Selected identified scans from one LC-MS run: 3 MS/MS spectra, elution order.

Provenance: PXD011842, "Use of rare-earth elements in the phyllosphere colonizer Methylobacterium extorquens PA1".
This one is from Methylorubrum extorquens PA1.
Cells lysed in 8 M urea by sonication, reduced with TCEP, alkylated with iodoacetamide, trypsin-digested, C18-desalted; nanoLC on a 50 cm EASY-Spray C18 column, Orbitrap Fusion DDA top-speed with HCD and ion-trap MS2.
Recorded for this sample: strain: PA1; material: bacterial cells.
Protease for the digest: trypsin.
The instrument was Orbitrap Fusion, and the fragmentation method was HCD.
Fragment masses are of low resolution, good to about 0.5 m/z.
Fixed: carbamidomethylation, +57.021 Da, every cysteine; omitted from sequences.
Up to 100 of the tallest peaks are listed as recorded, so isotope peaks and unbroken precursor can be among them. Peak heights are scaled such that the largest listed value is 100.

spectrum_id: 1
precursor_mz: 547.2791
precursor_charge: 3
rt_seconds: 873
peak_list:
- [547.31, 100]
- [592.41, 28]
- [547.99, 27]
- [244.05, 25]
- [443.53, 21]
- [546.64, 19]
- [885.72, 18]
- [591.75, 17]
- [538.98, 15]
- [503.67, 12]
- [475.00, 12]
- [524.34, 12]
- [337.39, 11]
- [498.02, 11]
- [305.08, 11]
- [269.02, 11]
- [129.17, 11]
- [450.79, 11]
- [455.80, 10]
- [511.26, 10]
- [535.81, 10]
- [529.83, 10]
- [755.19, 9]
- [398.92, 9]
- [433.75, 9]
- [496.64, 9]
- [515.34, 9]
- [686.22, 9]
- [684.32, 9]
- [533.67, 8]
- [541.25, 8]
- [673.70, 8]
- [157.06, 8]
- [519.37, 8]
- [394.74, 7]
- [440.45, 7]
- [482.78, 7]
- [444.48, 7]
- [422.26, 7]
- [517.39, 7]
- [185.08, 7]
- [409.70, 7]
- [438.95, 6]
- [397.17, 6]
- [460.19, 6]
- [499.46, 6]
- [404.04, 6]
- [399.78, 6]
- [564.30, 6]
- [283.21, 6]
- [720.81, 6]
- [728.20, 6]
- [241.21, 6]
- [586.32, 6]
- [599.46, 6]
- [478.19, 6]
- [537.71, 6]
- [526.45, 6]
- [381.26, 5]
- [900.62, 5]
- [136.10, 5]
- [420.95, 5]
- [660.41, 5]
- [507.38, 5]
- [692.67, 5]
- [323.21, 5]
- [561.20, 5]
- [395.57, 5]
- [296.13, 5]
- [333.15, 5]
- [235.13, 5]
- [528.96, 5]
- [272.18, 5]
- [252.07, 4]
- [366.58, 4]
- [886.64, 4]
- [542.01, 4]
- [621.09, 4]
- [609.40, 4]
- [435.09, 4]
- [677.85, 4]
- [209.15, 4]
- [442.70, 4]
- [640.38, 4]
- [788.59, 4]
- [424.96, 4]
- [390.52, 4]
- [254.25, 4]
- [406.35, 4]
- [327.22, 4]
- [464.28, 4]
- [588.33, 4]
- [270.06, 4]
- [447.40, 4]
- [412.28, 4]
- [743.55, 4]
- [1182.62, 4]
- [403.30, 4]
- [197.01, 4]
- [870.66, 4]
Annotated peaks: y1-H2O 157.06; b2 269.02; y6++ 337.39; y7++ 394.74; y8++ 443.53; y4 499.46; y14+++ 503.67; y9++ 507.38; y5 586.32; b13++ 684.32; y13++ 686.22; b7 or y14++ 755.19
Rank 1: MHGTLSQPDSSKPVR (0.99)

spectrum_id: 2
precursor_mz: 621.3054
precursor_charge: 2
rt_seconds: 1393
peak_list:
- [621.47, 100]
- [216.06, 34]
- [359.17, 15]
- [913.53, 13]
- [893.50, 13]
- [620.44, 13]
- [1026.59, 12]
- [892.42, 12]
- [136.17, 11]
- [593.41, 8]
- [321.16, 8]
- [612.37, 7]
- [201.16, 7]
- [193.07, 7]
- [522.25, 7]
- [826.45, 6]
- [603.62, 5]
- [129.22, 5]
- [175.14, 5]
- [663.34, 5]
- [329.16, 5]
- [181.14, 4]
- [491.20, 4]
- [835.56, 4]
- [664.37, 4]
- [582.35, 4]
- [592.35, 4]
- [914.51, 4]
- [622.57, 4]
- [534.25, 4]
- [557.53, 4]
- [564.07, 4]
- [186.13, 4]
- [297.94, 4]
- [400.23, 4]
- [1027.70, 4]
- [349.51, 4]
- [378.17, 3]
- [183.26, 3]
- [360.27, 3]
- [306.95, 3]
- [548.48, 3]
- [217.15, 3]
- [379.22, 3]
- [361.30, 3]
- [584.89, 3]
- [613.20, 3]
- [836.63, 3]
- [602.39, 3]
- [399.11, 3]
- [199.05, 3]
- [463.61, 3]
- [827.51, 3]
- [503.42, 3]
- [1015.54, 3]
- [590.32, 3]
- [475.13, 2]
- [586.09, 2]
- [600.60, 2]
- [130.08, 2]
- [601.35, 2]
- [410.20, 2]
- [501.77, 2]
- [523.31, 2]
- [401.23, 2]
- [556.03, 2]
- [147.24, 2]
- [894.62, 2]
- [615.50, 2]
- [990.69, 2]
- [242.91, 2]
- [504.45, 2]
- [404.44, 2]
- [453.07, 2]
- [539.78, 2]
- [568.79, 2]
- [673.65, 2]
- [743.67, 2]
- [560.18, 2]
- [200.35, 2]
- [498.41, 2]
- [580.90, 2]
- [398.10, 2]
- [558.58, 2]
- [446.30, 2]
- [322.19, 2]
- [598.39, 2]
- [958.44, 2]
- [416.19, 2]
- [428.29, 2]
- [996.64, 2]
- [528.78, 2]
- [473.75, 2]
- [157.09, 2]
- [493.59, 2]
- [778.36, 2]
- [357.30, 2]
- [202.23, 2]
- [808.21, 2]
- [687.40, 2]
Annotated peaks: imm Y 136.17; y1 147.24; b2-NH3 199.05; b2 216.06; b3 329.16; y3-H2O 359.17; b4-H2O 398.10; b4-NH3 399.11; b4 416.19; y4 491.20; y5 592.35; precursor-H2O++ 612.37; y6 663.34; y7 826.45; y7 isotope 827.51; y8 913.53; y8 isotope 914.51; y9 1026.59; y9 isotope 1027.70
Rank 1: SQLSYATNTEK (0.99)

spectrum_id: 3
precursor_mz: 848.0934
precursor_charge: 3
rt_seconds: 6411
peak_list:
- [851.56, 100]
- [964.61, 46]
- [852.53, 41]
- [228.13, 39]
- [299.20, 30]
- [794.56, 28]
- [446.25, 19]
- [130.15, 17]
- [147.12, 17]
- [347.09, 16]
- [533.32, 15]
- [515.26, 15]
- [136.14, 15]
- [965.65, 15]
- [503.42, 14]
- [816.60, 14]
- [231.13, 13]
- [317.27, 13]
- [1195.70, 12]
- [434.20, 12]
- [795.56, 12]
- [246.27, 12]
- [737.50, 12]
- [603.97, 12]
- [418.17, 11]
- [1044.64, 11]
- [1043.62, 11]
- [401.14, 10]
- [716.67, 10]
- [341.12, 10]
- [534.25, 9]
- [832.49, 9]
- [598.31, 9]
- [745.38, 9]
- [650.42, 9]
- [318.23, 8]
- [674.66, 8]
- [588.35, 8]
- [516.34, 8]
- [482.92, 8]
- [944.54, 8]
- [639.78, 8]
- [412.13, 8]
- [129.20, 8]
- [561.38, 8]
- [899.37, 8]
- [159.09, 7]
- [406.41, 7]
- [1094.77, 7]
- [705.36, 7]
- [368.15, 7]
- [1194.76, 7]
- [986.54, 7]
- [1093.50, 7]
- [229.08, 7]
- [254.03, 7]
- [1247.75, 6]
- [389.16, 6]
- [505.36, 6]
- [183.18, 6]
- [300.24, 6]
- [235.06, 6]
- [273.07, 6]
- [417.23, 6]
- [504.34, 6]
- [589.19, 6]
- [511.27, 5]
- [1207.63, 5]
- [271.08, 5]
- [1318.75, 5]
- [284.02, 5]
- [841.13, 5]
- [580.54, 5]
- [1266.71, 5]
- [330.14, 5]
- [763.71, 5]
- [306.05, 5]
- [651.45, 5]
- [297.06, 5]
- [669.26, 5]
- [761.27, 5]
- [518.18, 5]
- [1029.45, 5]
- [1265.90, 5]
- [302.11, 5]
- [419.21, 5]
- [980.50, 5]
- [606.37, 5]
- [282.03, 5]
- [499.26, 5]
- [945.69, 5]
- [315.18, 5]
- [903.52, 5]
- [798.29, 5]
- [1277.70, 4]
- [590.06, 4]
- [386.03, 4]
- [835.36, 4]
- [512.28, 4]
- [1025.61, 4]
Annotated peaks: y1-NH3 130.15; imm Y 136.14; y1 147.12; b3 228.13; y2 246.27; b4 299.20; y3 317.27; b5 446.25; y9++ 482.92; y4 503.42; y4 isotope 504.34; a6 505.36; b6-H2O 515.26; b6 533.32; b12++ 603.97; b13++ 639.78; y5 650.42; y6 737.50; b8 745.38; y7 794.56; y7 isotope 795.56; y8 851.56; y8 isotope 852.53; b19++ 903.52; b10 944.54; b10 isotope 945.69; y9 964.61; y9 isotope 965.65; b11-H2O 1025.61; b11 1043.62; y11 1194.76; y23++ 1207.63; y12-H2O 1247.75; b13 1277.70; y13-H2O 1318.75
Rank 1: GAVAFSPDQAVYAATELGGSFWAVK (0.99)